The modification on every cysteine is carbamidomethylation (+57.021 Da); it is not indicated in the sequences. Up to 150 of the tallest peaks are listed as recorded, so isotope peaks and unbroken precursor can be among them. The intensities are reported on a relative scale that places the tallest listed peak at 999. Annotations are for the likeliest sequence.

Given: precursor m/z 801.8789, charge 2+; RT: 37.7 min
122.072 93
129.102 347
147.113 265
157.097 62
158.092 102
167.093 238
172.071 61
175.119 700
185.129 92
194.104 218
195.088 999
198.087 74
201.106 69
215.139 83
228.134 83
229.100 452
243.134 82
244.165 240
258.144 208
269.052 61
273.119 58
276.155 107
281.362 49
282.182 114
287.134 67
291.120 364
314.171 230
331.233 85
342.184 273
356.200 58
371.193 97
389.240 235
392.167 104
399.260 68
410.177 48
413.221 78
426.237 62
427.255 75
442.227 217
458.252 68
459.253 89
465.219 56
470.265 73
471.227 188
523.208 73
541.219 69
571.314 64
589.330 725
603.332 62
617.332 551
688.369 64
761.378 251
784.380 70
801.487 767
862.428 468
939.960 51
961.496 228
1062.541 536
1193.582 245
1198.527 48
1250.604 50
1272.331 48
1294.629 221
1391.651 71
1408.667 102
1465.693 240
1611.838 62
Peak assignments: 158.092 y1-NH3; 167.093 a2; 172.071 internal GN; 175.119 y1; 185.129 internal LA; 195.088 b2; 215.139 internal TL; 258.144 internal VTG; 273.119 internal GNT; 287.134 y2-NH3; 291.120 b3-H2O; 314.171 internal LAE; 392.167 b4-H2O; 410.177 b4; 523.208 b5-H2O; 541.219 b5; 571.314 y5-H2O; 589.330 y5; 761.378 y7; 862.428 y8; 961.496 y9; 1062.541 y10; 1193.582 y11; 1294.629 y12; 1391.651 y13-NH3; 1408.667 y13; 1465.693 y14
Interpretation: HGNTMTVTGDTLAER
Estimated confidence: 0.99
Modifications: none
Calculated mass: 1601.7468 Da
Mass error: -2.2 ppm
Matched intensity: 53%
Backbone bonds with an ion: 10 of 14
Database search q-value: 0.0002
Protein's organism: Saccharomyces cerevisiae
Neutral mass: 1601.743 Da
Stretches of unproven order: G9-D10, T11-E14

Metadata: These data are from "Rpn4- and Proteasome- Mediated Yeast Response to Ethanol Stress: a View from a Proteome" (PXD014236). Species: Saccharomyces cerevisiae. Conditions of this sample: medium: YPD. Digestion enzyme: trypsin. What were the spectra measured on? Q Exactive HF.